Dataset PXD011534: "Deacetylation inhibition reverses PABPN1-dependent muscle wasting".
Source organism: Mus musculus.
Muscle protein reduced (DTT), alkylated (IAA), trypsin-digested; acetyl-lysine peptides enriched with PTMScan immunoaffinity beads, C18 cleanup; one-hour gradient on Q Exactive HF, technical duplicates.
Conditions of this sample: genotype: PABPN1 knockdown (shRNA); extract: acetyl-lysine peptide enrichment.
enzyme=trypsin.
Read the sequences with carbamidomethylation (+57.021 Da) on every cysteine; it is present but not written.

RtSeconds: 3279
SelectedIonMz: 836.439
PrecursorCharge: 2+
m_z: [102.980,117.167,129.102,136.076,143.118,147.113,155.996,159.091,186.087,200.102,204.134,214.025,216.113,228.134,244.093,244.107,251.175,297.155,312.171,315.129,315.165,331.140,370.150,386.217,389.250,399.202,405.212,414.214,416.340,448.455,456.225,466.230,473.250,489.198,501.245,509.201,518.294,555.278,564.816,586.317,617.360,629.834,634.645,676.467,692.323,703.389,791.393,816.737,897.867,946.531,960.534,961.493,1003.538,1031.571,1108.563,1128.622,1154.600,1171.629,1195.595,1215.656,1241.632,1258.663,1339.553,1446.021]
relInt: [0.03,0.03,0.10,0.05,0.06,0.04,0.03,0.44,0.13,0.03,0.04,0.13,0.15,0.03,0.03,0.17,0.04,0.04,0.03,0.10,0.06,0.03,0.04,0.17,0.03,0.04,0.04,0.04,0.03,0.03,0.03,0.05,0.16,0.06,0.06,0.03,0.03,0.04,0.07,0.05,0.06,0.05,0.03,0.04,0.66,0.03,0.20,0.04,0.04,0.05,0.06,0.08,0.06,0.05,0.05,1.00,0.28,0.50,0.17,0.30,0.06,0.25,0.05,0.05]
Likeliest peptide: GLGWSPAGSLEVEK[Carbamyl]AK (85%)
Mods: carbamylation on K14 | Share of listed intensity explained: 33% | Cleavages seen: 8 of 15 | Protein: Nebulin (Neb, A0A571BF58) | Protein positions: 2173-2188 | Protein's organism: Mus musculus | Observed mass: 1670.863 Da | Stretches of unproven order: G1-G3, P6-A7, G8-E11, K14-A15
Ion assignments: 129.102 y1-H2O | 143.118 a2 | 147.113 y1 | 159.091 imm. W | 228.134 b3 | 331.140 GWS internal | 386.217 a4 | 389.250 y3 | 414.214 b4 | 473.250 a5 | 501.245 b5 | 518.294 y4 | 555.278 PAGSLE internal | 586.317 y11++ | 617.360 y5 | 629.834 y12++ | 1003.538 y9 | 1171.629 y11 | 1241.632 y12-NH3 | 1258.663 y12